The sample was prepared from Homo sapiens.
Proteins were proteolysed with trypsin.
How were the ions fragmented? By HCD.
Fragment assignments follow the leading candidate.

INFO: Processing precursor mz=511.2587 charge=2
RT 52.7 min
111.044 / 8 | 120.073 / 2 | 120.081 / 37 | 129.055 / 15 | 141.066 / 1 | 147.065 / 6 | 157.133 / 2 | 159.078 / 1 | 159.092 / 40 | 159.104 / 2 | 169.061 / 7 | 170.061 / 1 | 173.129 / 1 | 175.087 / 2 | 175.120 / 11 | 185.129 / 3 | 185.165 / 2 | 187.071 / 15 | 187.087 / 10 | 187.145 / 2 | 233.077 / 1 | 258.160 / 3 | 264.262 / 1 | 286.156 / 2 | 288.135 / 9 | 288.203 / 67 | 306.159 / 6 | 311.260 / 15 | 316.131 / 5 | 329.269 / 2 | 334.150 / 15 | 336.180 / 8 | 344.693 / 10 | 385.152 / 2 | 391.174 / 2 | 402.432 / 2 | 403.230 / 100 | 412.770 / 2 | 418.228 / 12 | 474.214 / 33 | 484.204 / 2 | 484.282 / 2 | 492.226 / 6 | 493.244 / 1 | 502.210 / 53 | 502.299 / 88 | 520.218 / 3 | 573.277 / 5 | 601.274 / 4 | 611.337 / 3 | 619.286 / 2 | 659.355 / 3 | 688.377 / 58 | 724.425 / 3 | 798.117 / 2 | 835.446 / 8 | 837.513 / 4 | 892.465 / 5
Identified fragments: [(120.08, "Imm-F"), (159.08, "a2"), (159.09, "Imm-W"), (169.06, "b2-H2O"), (175.12, "y1"), (187.07, "b2"), (258.16, "int. WV-CO"), (286.16, "int. WV"), (288.20, "y2"), (316.13, "b3-H2O"), (336.18, "y5-NH3^2"), (344.69, "y5^2"), (391.17, "int. GFW"), (403.23, "y3"), (418.23, "y6^2"), (492.23, "a4"), (502.21, "b4-H2O"), (502.30, "y4"), (520.22, "b4"), (601.27, "b5-H2O"), (619.29, "b5"), (688.38, "y5"), (835.45, "y6"), (892.47, "y7")]
Rank 1: EGFWVN(deam)LR (confidence 0.99)
Mods: deamidation on N6
Calculated mass: 1020.5029 Da
Mass error: -0.0 ppm
Matched intensity: 77%
Bond coverage: 7 of 7
Protein's organism: Homo sapiens
Neutral mass: 1020.503 Da
Order taken from the database: none